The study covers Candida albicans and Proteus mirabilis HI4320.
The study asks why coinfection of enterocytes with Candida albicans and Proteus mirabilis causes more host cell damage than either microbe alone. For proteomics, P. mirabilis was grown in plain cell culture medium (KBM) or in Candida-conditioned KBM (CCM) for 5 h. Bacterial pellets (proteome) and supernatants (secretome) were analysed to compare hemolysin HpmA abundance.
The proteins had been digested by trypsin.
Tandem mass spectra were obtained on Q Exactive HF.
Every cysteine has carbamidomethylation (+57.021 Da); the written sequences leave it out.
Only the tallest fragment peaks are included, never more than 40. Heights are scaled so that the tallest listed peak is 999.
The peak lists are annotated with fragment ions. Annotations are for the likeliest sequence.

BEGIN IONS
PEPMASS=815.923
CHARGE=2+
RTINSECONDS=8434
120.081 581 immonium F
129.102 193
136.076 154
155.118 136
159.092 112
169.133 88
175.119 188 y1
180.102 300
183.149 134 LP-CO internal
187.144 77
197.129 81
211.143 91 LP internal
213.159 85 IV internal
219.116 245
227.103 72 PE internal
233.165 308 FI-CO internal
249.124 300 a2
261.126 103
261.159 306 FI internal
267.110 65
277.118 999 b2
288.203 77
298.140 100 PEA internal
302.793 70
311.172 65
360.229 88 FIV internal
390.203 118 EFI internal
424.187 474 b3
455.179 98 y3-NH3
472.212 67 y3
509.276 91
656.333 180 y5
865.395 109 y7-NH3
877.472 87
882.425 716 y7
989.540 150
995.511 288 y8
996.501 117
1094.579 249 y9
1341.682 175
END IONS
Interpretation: FEFIVLPEAIHCR
Assignment confidence: 0.99
Mods: only the fixed ones
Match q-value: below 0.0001
Source protein: Probable lipid kinase YegS-like (PMI1591, B4EYA5)
Protein's organism: Proteus mirabilis
Order not shown by the fragments: F1-E2, P7-E8, A9-I10, H11-C12